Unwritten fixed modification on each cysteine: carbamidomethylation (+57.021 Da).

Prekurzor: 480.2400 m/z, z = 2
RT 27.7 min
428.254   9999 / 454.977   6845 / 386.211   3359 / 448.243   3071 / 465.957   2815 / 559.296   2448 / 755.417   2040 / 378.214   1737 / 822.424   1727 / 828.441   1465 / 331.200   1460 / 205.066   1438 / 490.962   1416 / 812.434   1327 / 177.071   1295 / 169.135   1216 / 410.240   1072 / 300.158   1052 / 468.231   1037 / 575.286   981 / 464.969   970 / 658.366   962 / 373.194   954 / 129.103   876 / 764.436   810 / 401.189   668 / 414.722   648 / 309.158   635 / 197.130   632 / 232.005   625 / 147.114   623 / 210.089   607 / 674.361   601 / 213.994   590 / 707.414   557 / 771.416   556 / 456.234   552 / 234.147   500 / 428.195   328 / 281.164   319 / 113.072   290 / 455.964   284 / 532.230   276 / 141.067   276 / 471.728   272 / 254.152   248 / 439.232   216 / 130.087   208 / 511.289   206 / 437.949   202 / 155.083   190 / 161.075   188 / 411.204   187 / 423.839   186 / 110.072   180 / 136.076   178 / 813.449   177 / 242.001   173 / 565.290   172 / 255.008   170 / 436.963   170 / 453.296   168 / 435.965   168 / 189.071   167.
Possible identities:
* M(+15.99)GPVMPPSK (strong, 90%)
* MGPVM(+15.99)PPSK (very weak, 5%)
Too few site-determining ions to place the modification firmly.
PTMs: oxidation on M1; Cleavages seen: 8 of 8; Taxon: Homo sapiens; Precursor neutral mass: 958.465 Da; Stretches of unproven order: none
Annotated peaks (best match): {"147.114": "y_1", "234.147": "y_2", "331.200": "y_3", "428.254": "y_4", "559.296": "y_5", "658.366": "y_6", "755.417": "y_7", "378.214": "y_7 2+", "812.434": "y_8", "205.066": "b_2", "401.189": "b_4", "532.230": "b_5", "129.103": "y_1-H2O", "130.087": "y_1-NH3", "410.240": "y_4-H2O", "141.067": "b_2-CH4SO", "468.231": "b_5-CH4SO", "177.071": "a_2", "373.194": "a_4", "448.243": "precursor-CH4SO 2+", "471.728": "precursor-NH3 2+", "155.083": "int GP", "169.135": "int PV-CO", "197.130": "int PV", "254.152": "int GPV"}

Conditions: Source species: Homo sapiens. Proteins were subjected to digestion with trypsin. Note that fragmentation was by HCD.